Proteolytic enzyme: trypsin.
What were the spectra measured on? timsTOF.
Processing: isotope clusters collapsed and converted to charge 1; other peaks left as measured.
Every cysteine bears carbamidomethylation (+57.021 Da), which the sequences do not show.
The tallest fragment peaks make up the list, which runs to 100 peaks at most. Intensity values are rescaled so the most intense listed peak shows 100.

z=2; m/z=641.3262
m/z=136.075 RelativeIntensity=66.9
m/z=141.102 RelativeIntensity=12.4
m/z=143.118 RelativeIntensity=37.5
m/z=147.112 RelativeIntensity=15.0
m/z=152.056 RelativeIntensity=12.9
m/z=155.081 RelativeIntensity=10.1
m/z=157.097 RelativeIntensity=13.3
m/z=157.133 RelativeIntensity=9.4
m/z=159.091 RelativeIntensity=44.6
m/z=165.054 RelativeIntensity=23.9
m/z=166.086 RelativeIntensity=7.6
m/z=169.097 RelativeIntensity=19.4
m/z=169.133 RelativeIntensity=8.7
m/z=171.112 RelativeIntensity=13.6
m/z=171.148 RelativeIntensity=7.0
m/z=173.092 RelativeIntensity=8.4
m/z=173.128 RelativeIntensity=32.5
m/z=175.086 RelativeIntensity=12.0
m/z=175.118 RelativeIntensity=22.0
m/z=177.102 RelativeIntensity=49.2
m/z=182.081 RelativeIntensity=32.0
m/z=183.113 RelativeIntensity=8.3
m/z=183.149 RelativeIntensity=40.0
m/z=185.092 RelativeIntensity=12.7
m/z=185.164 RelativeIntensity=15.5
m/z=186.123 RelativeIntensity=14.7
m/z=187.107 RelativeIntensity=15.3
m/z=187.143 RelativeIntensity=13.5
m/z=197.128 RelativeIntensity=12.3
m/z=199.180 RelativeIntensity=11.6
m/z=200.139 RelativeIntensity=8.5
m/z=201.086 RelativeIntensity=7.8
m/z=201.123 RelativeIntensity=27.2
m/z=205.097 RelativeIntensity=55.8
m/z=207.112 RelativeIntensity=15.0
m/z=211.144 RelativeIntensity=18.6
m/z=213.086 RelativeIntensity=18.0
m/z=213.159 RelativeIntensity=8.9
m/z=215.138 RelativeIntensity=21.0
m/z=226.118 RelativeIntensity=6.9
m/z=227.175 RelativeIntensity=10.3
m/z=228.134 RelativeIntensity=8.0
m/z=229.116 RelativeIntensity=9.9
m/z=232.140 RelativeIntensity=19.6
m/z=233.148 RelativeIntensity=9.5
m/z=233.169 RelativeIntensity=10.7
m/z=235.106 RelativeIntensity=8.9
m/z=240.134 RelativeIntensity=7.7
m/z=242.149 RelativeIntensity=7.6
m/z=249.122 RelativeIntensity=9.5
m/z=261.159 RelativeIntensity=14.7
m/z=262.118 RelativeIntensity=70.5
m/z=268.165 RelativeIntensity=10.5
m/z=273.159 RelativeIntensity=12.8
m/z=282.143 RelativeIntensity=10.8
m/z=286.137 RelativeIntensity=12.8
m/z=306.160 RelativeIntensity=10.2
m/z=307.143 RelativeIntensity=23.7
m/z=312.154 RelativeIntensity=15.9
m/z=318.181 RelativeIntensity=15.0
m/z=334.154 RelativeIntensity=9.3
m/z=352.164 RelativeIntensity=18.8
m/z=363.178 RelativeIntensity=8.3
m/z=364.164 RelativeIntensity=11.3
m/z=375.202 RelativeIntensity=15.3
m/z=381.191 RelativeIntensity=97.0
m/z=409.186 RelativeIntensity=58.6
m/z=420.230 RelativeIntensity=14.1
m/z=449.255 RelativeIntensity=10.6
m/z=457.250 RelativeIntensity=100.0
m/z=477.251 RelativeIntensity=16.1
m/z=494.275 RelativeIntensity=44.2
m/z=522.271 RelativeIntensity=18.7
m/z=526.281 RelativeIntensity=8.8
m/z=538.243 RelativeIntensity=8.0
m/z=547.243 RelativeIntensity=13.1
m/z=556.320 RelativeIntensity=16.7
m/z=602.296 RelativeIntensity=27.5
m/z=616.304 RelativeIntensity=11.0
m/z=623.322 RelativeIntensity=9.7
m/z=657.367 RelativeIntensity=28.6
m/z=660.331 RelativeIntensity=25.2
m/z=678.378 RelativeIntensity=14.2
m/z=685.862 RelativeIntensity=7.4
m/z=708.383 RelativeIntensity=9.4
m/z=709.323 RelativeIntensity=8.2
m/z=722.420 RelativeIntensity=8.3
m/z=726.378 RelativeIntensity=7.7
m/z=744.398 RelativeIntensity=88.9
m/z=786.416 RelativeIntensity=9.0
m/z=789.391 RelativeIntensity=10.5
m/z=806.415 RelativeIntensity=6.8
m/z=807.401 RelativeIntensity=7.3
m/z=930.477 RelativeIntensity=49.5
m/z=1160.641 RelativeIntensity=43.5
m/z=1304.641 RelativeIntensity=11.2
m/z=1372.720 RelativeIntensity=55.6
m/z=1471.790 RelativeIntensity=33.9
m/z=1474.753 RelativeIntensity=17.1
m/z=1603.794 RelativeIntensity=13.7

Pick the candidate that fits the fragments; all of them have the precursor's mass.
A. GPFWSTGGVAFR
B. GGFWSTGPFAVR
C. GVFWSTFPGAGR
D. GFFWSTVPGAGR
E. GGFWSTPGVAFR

Choice D, GFFWSTVPGAGR. The matched b and y ions number 2 for A, 2 for B, 4 for C, 10 for D and 2 for E.

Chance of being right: 0.90
Fragment matches: 175.118 is y1; 232.140 is y2; 457.250 is y5; 556.320 is y6; 657.367 is y7; 744.398 is y8; 930.477 is y9; 205.097 is b2; 352.164 is b3; 538.243 is b4; 334.154 is b3-H2O; 177.102 is a2; 226.118 is internal PGA; 159.091 is imm. W